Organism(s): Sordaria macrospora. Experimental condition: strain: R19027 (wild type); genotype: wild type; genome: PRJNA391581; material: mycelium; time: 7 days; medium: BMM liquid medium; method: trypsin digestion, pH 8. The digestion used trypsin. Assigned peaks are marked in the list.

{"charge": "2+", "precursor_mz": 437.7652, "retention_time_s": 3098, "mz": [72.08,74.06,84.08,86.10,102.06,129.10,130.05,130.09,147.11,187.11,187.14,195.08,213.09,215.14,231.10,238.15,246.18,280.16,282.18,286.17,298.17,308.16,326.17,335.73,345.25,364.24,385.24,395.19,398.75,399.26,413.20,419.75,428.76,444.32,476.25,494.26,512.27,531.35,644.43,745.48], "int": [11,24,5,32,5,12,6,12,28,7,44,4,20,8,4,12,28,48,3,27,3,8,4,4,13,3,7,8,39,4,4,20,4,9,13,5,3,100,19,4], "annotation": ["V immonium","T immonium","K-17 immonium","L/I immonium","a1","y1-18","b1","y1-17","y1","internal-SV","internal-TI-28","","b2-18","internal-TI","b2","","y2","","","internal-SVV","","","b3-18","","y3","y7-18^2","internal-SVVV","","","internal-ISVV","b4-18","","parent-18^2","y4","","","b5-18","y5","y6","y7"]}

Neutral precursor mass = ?
873.516 Da [(m/z − 1.00728) × 2].

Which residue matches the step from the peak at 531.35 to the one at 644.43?
The spacing of 113.08 matches leucine or isoleucine (L/I), whose residue mass is 113.08.

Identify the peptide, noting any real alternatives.
[+42.0106]-STISVVVK [0.99]

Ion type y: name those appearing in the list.
y1, y2, y3, y4, y5, y6 and y7.

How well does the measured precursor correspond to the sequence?
A theoretical m/z of 437.7658 puts the error at -1.5 ppm.

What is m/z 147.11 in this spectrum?
m/z 147.11 is due to y1, that is, the last residue (K), charge 1+.

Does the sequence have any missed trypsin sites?
Missed sites: 0.